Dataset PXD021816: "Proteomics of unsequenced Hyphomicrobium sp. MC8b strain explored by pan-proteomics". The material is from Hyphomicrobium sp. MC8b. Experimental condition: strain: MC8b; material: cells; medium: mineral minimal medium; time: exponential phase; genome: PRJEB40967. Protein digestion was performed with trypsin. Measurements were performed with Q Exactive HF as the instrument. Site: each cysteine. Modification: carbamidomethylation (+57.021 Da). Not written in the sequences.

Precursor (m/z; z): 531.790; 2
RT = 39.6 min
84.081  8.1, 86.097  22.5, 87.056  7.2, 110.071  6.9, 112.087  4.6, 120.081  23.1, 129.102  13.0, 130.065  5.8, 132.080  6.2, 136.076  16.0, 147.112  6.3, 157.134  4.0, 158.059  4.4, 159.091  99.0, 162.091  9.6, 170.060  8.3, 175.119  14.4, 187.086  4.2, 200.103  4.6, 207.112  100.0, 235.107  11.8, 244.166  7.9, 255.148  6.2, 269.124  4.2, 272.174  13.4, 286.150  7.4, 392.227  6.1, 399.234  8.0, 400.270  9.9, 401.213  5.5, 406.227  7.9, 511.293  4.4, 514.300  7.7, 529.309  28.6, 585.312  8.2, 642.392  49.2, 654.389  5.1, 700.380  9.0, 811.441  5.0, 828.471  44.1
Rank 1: SFWIERPK
Posterior probability: 0.99
Modified residues: none
Theoretical neutral mass: 1061.5658 Da
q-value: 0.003
Stretches of unproven order: S1-F2
Peak identities:
207.11 → a2
159.09 → imm W
642.39 → y5
828.47 → y6
529.31 → y4
120.08 → imm F
86.10 → imm L/I
129.10 → y1-H2O
235.11 → b2
400.27 → y3
585.31 → WIER internal
84.08 → imm K-NH3
399.23 → IER internal
244.17 → y2
406.23 → y6-NH3++
286.15 → ER internal
147.11 → y1
811.44 → y6-NH3
112.09 → imm R-NH3
511.29 → y4-H2O